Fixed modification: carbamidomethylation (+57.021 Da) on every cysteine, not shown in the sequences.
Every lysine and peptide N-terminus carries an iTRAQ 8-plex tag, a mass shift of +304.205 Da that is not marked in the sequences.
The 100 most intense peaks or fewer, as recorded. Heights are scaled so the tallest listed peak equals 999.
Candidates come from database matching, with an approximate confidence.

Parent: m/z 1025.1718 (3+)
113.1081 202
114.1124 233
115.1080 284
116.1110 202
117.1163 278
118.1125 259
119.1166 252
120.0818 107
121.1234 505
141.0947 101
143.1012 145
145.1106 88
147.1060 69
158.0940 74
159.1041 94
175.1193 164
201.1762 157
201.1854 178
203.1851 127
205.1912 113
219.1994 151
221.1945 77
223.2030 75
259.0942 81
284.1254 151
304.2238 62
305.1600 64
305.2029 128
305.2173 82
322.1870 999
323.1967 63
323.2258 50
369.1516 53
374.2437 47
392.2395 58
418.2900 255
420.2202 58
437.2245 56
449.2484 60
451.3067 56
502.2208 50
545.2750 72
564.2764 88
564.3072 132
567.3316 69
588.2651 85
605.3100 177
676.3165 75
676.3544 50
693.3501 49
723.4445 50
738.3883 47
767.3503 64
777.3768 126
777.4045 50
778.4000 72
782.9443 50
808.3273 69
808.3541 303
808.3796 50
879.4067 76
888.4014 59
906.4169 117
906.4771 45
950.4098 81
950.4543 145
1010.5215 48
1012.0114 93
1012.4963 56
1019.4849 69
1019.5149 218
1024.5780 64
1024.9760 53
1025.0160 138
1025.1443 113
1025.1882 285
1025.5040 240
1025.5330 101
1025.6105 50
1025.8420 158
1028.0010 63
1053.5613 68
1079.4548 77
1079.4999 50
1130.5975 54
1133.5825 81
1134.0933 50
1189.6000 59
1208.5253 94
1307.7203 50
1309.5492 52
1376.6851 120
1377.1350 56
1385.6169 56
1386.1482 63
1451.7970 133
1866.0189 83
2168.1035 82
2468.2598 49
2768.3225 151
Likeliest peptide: SGDEDAAEETAEIKLETAPADFR (very strong, 99%)
Elemental formula: C117[13C]14H209N33[15N]2O49 | Species: Arachis hypogaea | Precursor neutral mass: 3072.494 Da
What each peak is: 175.1193 y1+, 322.1870 y2+, 605.3100 y5+, 676.3544 y6+, 777.3768 y7+, 906.4169 y8+, 1019.5149 y9+, 1451.7970 y10+, 782.9443 y11++, 1866.0189 y14+, 1133.5825 y18++, 392.2395 b1+, 808.3541 b5+, 879.4067 b6+, 950.4543 b7+, 1079.4999 b8+, 1208.5253 b9+, 1309.5492 b10+, 1028.0010 b14++, 2168.1035 b15+, 1376.6851 b21++, 158.0940 y1-NH3+, 305.1600 y2-NH3+, 588.2651 y5-NH3+, 888.4014 y8-H2O+, 1053.5613 y16-H2O++, 284.1254 internal PAD, 113.1081 tag reporter, 114.1124 tag reporter, 115.1080 tag reporter, 116.1110 tag reporter, 117.1163 tag reporter, 118.1125 tag reporter, 119.1166 tag reporter, 1134.0933 y18++ M+1

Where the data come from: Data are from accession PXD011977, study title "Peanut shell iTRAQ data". The analysed material came from Arachis hypogaea. Conditions of this sample: run type: fraction series; material: shell; extract: high-pH reversed-phase peptide fraction; itraq channels: mixed treatment conditions. The enzyme used for digestion was trypsin. The mass spectrometer used for acquisition was TripleTOF 5600.